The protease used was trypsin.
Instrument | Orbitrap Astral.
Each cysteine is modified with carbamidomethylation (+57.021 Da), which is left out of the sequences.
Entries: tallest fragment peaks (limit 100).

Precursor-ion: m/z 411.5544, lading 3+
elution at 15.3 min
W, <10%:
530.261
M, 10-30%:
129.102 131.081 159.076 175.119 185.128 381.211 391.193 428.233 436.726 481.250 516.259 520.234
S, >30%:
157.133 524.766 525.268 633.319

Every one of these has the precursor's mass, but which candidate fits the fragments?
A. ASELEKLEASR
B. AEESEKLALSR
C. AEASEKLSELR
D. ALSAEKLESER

ALSAEKLESER, candidate D.

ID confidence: 99%
Annotation:
m/z 131.081: int SA-CO
m/z 157.133: a2
m/z 159.076: int SA
m/z 175.119: y1
m/z 185.128: b2
m/z 381.211: y6^2
m/z 391.193: y3
m/z 436.726: y7-H2O^2
m/z 481.250: y8^2
m/z 520.234: y4
m/z 524.766: y9^2
m/z 525.268: y9^2 isotope
m/z 633.319: y5